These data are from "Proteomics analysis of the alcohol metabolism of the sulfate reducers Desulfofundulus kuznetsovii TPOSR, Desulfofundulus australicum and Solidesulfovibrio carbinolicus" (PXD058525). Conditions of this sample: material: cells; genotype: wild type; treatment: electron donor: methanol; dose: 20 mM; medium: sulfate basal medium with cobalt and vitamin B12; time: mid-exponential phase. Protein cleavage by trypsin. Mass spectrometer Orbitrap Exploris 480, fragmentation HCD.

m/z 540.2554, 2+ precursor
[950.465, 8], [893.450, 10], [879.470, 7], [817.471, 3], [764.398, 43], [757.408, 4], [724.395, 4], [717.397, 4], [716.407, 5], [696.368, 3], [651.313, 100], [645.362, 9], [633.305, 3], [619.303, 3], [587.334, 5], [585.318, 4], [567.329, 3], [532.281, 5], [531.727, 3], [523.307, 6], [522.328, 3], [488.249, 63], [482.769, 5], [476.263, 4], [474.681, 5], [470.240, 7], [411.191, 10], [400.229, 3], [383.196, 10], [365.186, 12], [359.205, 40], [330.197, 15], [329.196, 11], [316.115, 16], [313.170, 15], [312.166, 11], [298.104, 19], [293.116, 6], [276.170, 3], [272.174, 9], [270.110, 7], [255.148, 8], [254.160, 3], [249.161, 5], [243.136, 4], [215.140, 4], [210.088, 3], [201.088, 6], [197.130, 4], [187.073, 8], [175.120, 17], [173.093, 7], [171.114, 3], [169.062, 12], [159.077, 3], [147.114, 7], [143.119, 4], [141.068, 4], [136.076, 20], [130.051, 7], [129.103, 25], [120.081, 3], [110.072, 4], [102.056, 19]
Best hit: EGELYESPR
Reliability: 99%
Share of listed intensity explained: 63%
Bonds covered: 8 of 8
Precursor neutral mass: 1078.496 Da
Matched peaks: 651.313 (y5) | 488.249 (y4) | 764.398 (y6) | 359.205 (y3) | 136.076 (imm(Y)) | 102.056 (a1) | 298.104 (b3-H2O) | 175.120 (y1) | 316.115 (b3) | 169.062 (b2-H2O) | 411.191 (b4-H2O) | 893.450 (y7) | 272.174 (y2) | 187.073 (b2) | 950.465 (y8) | 255.148 (y2-NH3) | 470.240 (y4-H2O) | 293.116 (YE internal) | 243.136 (EL internal) | 215.140 (EL-CO internal) | 254.160 (y2-H2O) | 633.305 (y5-H2O) | 159.077 (a2)